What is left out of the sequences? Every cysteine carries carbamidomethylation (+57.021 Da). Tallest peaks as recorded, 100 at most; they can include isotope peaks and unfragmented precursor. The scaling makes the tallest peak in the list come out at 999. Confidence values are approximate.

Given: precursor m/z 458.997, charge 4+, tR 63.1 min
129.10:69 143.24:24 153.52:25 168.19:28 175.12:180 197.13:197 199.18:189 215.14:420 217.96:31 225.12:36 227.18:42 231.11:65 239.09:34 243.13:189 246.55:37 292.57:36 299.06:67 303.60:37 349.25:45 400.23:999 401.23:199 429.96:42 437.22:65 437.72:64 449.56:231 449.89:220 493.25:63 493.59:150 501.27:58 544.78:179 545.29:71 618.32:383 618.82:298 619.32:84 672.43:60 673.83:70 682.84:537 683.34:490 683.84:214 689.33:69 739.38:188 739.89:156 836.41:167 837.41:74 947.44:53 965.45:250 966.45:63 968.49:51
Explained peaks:
  175.12 y_1 +R
  400.23 y_3 +PQ
  437.22 y_7^2
  501.27 y_8^2 +K
  544.78 y_9^2 +S
  618.32 y_10^2 +F
  682.84 y_11^2 +E
  739.38 y_12^2 +I
  493.25 y_12^3
  243.13 b_2 +EL
  673.83 y_11-H2O^2
  225.12 b_2-H2O
  215.14 a_2
  199.18 internal LI-CO
  227.18 internal LI
  401.23 y_3+i
  437.72 y_7^2+i
  683.34 y_11^2+i
  683.84 y_11^2+2i
Likeliest peptide: ELIIEFSKMARDPQR
Estimated probability: 99%
Also possible: none
Calculated mass: 1831.9615 Da
Cleavages seen: 9 of 14
Protein: Epidermal growth factor receptor (EGFR, P00533)
Residues: 963-977
Measured neutral mass: 1831.959 Da
Stretches of unproven order: E1-L2, M9-D12, P13-Q14

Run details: In terms of species, the sample is from Homo sapiens. Sample conditions: material: cells; genotype: wild type EGFR; extract: EGFR immunoprecipitate; method: AP-MS, Q Exactive. Digestion was done with trypsin. Fragmentation by HCD.